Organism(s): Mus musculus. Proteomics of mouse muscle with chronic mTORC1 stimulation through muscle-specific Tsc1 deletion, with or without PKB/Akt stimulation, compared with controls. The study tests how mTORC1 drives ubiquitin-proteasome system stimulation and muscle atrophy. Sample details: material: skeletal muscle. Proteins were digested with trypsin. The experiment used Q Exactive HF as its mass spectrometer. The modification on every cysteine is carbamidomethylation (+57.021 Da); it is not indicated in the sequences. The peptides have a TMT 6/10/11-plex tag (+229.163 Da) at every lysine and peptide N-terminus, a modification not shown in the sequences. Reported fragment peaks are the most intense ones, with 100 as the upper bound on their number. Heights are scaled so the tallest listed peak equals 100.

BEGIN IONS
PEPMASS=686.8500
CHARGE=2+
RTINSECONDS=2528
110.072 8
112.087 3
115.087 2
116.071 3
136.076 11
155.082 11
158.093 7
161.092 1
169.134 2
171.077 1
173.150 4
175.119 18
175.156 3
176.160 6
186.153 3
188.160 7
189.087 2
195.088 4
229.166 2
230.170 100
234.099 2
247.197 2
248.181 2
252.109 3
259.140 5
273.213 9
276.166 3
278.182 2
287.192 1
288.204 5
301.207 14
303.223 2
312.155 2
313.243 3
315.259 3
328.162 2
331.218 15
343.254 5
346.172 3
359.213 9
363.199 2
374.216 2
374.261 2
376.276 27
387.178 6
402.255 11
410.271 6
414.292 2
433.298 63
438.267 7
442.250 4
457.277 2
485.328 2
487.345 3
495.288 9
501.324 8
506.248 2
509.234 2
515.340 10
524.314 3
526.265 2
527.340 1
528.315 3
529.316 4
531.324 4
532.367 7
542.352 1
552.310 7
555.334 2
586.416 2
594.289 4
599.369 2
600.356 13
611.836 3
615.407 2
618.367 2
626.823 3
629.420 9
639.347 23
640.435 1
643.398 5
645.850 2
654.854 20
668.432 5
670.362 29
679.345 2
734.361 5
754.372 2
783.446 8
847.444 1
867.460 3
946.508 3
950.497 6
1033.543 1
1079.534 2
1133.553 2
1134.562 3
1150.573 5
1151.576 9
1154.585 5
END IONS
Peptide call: EM(ox)IDIYSTR
Probability: 0.90
Elemental formula: C56[13C]4H98N13[15N]O20S
Explained intensity: 43%
Backbone bonds with an ion: 8 of 8
Order not shown by the fragments: none
Peak annotations: 175.119 = y1; 276.166 = y2; 363.199 = y3; 526.265 = y4; 639.347 = y5; 754.372 = y6; 867.460 = y7; 359.213 = b1; 506.248 = b2; 734.361 = b4; 847.444 = b5; 158.093 = y1-NH3; 259.140 = y2-NH3; 346.172 = y3-NH3; 509.234 = y4-NH3; 950.497 = y8-CH4SO; 442.250 = b2-CH4SO; 555.334 = b3-CH4SO; 670.362 = b4-CH4SO; 783.446 = b5-CH4SO; 946.508 = b6-CH4SO; 1033.543 = b7-CH4SO; 1079.534 = b7-H2O; 331.218 = a1; 654.854 = p-CH4SO 2+; 112.087 = imm(R-NH3); 136.076 = imm(Y); 230.170 = cleaved tag